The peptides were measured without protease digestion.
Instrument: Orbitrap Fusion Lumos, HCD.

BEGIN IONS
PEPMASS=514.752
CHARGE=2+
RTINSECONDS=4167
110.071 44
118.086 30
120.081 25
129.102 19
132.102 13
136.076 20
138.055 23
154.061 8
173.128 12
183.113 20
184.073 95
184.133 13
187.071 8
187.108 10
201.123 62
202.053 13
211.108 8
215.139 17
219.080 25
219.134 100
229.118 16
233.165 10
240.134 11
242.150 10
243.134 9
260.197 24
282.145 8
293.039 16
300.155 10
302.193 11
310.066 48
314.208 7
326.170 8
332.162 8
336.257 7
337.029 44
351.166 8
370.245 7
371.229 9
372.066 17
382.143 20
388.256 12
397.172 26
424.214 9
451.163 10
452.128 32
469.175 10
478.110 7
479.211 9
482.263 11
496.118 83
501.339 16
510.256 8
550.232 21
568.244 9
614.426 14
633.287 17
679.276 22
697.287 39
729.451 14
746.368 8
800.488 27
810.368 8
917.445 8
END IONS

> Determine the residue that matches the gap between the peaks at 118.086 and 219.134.
Delta = 101.048; match: threonine (T) (residue mass 101.048).

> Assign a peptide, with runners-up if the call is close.
AM(+15.99)YSVEITV
Match confidence: confident, 99%

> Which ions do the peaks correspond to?
118.086 = y1 | 136.076 = Imm-Y | 201.123 = y2-H2O | 219.080 = b2 | 219.134 = y2 | 314.208 = y3-H2O | 382.143 = b3 | 451.163 = b4-H2O | 469.175 = b4 | 479.211 = int(YSVE) | 550.232 = b5-H2O | 568.244 = b5 | 633.287 = b6-CH4SO | 679.276 = b6-H2O | 697.287 = b6 | 746.368 = b7-CH4SO | 810.368 = b7

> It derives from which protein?
Paralemmin-1 (PALM, O75781), residues 168 to 176.

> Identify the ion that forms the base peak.
Ion: y2. m/z: 219.134. Corresponds to the last 2 residues (TV), charge 1+.